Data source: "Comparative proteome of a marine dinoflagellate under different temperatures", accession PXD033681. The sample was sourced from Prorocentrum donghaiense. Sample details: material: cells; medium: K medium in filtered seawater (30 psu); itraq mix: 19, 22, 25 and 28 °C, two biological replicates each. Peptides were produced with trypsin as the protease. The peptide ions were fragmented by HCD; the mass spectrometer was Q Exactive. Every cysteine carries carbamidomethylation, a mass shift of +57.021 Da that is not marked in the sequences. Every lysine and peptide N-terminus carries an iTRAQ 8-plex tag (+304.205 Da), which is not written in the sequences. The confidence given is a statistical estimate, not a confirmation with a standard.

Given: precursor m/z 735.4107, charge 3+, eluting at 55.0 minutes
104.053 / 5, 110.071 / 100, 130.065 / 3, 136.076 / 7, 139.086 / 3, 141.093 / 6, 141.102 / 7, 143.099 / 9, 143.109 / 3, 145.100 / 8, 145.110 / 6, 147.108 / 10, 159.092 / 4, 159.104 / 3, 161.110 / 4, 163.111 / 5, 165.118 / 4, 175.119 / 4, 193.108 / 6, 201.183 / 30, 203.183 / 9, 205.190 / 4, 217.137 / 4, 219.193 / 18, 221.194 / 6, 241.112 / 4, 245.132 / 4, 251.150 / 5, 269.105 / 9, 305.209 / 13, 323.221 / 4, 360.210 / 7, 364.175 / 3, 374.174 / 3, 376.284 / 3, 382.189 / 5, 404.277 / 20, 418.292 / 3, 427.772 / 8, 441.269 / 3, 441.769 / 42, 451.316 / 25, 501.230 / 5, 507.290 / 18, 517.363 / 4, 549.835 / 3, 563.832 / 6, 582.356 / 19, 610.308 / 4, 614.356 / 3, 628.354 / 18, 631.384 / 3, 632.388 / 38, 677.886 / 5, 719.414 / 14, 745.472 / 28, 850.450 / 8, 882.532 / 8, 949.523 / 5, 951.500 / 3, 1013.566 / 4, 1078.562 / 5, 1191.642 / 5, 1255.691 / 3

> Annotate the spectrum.
104.053 [M immonium] | 110.071 [H immonium] | 217.137 [int MI-CO] | 241.112 [int HM-CO] | 245.132 [int MI] | 251.150 [int LH] | 269.105 [int HM] | 305.209 [tag ion] | 360.210 [y3(2+)] | 374.174 [int MIE] | 376.284 [a1] | 382.189 [int LHM] | 404.277 [b1] | 441.769 [b5(2+)] | 451.316 [y1] | 507.290 [b6(2+)] | 517.363 [b2] | 563.832 [b7(2+)] | 582.356 [y2] | 628.354 [b8(2+)] | 632.388 [b3] | 677.886 [b9(2+)] | 719.414 [y3] | 745.472 [b4] | 850.450 [y4] | 882.532 [b5] | 949.523 [y5] | 1013.566 [b6] | 1078.562 [y6] | 1191.642 [y7] | 1255.691 [b8]

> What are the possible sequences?
  VLDLHMIEVMHMK (prob. 99%)

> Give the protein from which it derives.
T-complex protein 1 subunit zeta (PCOR1329_LOCUS58610, A0ABN9VJF4, Prorocentrum cordatum), residues 133 to 145.

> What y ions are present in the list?
y1, y2, y3, y4, y5, y6 and y7.

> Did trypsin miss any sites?
Zero.

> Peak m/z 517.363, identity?
m/z 517.363 corresponds to b2, i.e. the first 2 residues (VL), charge 1+.